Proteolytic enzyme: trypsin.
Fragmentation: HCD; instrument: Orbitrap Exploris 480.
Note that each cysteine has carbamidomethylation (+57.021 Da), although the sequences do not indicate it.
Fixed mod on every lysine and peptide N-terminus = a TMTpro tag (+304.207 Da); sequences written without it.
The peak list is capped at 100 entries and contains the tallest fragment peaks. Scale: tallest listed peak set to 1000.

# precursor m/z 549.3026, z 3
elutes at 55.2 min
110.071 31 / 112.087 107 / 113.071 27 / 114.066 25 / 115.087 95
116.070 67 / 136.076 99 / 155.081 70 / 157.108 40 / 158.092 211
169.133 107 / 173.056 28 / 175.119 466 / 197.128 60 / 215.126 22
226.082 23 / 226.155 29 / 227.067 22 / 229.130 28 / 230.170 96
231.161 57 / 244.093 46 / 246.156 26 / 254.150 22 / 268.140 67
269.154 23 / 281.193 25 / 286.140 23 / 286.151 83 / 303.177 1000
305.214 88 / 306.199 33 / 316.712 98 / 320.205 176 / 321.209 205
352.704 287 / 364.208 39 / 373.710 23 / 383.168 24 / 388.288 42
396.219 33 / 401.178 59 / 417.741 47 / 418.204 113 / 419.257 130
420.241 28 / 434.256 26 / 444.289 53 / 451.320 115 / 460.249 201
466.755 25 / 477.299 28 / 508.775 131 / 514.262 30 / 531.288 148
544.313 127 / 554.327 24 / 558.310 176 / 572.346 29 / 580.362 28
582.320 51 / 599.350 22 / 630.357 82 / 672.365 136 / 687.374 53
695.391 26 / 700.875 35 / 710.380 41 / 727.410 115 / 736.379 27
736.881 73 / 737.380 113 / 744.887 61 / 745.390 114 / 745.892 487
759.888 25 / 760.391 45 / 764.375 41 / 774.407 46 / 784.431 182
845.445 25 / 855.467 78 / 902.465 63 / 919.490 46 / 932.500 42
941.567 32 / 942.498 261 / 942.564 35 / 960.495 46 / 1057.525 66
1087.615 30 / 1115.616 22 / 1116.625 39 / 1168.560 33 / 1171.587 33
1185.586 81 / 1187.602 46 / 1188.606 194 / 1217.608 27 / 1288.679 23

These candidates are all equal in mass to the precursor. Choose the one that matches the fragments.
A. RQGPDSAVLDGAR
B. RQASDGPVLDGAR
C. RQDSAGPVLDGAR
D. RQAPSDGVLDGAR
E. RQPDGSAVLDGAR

C = RQDSAGPVLDGAR. For the b and y ions, the match counts are 14 for A, 19 for B, 23 for C, 15 for D and 15 for E.

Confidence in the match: 0.99
Peak labels:
m/z 303.177: y3
m/z 175.119: y1
m/z 352.704: b3++
m/z 942.498: y10
m/z 158.092: y1-NH3
m/z 460.249: b6++
m/z 784.431: y8
m/z 558.310: b8++
m/z 531.288: y5
m/z 672.365: b10++
m/z 508.775: b7++
m/z 727.410: y7
m/z 418.204: y4
m/z 112.087: imm(R-NH3)
m/z 169.133: internal-PV-CO
m/z 305.214: cleaved tag
m/z 286.151: y3-NH3
m/z 630.357: y6
m/z 1185.586: y12
m/z 855.467: y9
m/z 155.081: internal-GP
m/z 1057.525: y11
m/z 902.465: b6-NH3
m/z 197.128: internal-PV
m/z 401.178: y4-NH3
m/z 231.161: b1++
m/z 687.374: b3-NH3
m/z 919.490: b6
m/z 244.093: internal-QD
m/z 774.407: b4-NH3
m/z 710.380: y7-NH3
m/z 157.108: y1-H2O
m/z 364.208: y7++
m/z 700.875: b11++
m/z 1168.560: y12-NH3
m/z 396.219: b4++
m/z 1087.615: a8
m/z 514.262: y5-NH3
m/z 572.346: b2-NH3
m/z 229.130: y2-NH3
m/z 173.056: internal-DG
m/z 246.156: y2
m/z 845.445: b5-NH3
m/z 286.140: internal-LDG
m/z 254.150: internal-GPV
m/z 1115.616: b8